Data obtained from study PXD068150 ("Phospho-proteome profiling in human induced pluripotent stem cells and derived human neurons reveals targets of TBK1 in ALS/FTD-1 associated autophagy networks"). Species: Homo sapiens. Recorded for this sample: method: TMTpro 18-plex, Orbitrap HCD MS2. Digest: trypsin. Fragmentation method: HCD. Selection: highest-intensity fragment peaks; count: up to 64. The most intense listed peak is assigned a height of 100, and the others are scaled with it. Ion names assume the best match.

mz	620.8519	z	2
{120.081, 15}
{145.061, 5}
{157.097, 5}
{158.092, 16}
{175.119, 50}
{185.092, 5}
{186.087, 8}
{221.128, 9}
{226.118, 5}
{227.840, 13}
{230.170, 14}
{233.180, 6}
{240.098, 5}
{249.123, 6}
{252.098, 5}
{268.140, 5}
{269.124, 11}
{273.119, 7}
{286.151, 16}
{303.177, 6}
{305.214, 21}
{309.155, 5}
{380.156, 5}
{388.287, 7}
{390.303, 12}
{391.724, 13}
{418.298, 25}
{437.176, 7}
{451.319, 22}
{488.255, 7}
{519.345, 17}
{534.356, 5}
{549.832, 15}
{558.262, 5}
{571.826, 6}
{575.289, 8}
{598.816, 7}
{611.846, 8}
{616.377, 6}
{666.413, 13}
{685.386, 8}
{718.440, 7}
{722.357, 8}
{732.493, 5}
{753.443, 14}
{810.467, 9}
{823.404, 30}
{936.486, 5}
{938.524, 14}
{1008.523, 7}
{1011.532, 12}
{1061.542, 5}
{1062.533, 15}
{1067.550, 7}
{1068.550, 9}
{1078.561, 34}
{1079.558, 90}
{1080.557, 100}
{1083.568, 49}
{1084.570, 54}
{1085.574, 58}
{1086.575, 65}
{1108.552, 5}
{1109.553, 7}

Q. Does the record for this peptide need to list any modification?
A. Yes, the peptide has a TMTpro tag on the N-terminus.

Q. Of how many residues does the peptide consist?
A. A total of 8 residues.

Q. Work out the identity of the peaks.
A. 175.119 [y1 +R] | 303.177 [y2 +Q] | 488.255 [y4 +GQ] | 575.289 [y5 +S] | 722.357 [y6 +F] | 823.404 [y7 +T] | 418.298 [b1 +[TMTpro]-I] | 519.345 [b2 +T] | 666.413 [b3 +F] | 753.443 [b4 +S] | 810.467 [b5 +G] | 938.524 [b6 +Q] | 158.092 [y1-NH3] | 286.151 [y2-NH3] | 558.262 [y5-NH3] | 390.303 [a1] | 611.846 [parent-H2O++] | 273.119 [int(SGQ)] | 120.081 [imm. F] | 305.214 [cleaved tag]

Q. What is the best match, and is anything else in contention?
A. [TMTpro]-ITFSGQQR (confident, 99%)